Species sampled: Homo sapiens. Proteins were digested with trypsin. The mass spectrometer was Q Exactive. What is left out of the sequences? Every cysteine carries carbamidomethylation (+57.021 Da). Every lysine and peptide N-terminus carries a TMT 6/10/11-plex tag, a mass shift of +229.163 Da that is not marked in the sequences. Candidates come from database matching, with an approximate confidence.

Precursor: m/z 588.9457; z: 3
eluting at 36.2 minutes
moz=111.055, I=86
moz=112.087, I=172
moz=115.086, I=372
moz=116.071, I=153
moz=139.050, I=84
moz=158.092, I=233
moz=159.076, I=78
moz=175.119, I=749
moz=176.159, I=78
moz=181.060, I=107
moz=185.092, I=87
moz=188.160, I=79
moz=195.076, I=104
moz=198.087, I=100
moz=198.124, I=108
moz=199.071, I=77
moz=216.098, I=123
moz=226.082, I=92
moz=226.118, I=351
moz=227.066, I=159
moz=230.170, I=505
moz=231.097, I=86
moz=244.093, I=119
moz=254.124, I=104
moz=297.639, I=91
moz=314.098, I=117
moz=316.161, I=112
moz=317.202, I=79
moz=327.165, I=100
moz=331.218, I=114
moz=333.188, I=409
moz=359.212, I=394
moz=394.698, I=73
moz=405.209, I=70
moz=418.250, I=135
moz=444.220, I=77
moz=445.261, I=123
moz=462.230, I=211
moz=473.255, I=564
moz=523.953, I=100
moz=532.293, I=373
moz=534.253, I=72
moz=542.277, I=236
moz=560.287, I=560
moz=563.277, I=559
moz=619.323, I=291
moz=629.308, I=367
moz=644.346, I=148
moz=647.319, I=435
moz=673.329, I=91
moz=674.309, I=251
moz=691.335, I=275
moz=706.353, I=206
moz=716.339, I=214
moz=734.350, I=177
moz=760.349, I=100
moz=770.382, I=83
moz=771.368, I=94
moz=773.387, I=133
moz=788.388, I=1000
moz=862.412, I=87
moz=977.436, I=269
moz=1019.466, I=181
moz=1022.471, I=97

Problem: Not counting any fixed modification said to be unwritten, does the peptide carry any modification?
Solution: No, there is none to report.

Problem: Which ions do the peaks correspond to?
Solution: 175.12 y1 | 333.19 y3 | 462.23 y4 | 563.28 y5 | 691.34 y6 | 788.39 y7 | 394.70 y7++ | 359.21 b1 | 473.26 b2 | 560.29 b3 | 647.32 b4 | 734.35 b5 | 862.41 b6 | 977.44 b7 | 158.09 y1-NH3 | 316.16 y3-NH3 | 444.22 y4-H2O | 673.33 y6-H2O | 674.31 y6-NH3 | 770.38 y7-H2O | 771.37 y7-NH3 | 542.28 b3-H2O | 629.31 b4-H2O | 716.34 b5-H2O | 331.22 a1 | 445.26 a2 | 532.29 a3 | 619.32 a4 | 706.35 a5 | 159.08 int GT | 198.09 int SQ-H2O | 198.12 int PQ-CO | 216.10 int SQ | 226.12 int PQ | 231.10 int TE | 244.09 int QD | 327.17 int PQT | 112.09 imm. R-NH3 | 230.17 tag ion

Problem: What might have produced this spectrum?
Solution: ENSSSQDPQTEGTR
How sure: 99%
Could also be: none

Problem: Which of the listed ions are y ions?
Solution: y1, y3, y4, y5, y6 and y7.

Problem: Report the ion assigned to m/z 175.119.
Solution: m/z 175.119: y1, the last residue (R), charge 1+.

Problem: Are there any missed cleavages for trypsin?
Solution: No missed cleavages.

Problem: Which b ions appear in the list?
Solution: b1, b2, b3, b4, b5, b6 and b7.